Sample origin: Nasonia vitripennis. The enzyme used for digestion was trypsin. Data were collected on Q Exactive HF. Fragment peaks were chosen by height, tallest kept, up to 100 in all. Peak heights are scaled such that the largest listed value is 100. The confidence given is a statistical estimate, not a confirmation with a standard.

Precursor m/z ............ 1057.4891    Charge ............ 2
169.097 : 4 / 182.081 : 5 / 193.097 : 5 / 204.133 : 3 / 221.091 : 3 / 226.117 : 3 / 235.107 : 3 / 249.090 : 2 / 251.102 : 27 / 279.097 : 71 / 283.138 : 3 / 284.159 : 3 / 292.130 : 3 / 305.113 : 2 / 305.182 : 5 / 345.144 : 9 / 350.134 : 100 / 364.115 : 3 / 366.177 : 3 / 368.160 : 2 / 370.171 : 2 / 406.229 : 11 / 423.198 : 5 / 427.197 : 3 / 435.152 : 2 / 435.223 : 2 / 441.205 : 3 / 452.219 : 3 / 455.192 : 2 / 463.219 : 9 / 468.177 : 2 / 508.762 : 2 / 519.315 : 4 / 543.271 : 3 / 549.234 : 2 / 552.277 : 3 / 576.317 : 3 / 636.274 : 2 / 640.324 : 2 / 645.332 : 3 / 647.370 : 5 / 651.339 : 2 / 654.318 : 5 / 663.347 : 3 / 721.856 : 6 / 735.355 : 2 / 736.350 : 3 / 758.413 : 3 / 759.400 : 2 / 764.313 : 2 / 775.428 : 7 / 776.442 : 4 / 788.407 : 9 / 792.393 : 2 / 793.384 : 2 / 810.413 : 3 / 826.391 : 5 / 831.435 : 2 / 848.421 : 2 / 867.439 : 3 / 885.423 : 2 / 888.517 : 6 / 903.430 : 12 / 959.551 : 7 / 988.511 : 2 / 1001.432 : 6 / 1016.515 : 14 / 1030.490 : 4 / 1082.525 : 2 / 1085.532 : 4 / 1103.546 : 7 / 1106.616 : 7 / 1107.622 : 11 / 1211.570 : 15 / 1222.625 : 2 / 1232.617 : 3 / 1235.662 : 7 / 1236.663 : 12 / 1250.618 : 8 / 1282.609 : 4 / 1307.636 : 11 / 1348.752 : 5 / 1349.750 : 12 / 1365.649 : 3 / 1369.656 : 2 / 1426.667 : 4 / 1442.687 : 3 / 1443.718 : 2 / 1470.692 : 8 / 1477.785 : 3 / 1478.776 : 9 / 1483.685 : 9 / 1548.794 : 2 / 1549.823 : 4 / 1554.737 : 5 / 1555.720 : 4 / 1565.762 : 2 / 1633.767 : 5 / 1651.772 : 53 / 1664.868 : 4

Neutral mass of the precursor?
Taking the proton mass 1.00728 off the m/z and then multiplying by 2 gives 2112.964 Da.

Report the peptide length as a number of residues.
Peptide length = 20 residues.

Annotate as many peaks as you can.
y1 +Y 182.081
y2 +Y 345.144
y4 +FG 549.234
y5 +S 636.274
y8 +HDI 1001.432
y10 +PL 1211.570
y11 +A 1282.609
y12 +S 1369.656
y13 +G 1426.667
y14 +G 1483.685
y15 +A 1554.737
y16 +P 1651.772
y16^2 826.391
b2 +DY 279.097
b3 +A 350.134
b4 +L 463.219
b10 903.430
b13 +PLH 1250.618
b14 +D 1365.649
b16 +IS 1565.762
b18^2 +FG 885.423
y16-H2O 1633.767
b13-H2O 1232.617
a2 251.102
a4 435.223
a13 1222.625
internal-PA 169.097
internal-GY-CO 193.097
internal-GY 221.091
internal-PAG 226.117
internal-YA 235.107
internal-PAGG 283.138
internal-SFG 292.130
internal-LHD 366.177
internal-FGY 368.160
internal-PAGGS 370.171
internal-SFGY 455.192
internal-PLHDI 576.317
internal-PLHDIS 663.347

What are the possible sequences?
1) DYALPAGGSAPLHDISFGYY (good, 90%)
Likely interfering peptide: VTTM(ox)DAELEFAIQQITTGK, charge 2, m/z 1056.53; its peaks: y2 204.133, y3 305.182, y4 406.229, y5 519.315, y6 647.370, b7 764.313, y7 775.428, y8 888.517, y9 959.551, y10 1106.616, y11 1235.662, y12 1348.752, y13 1477.785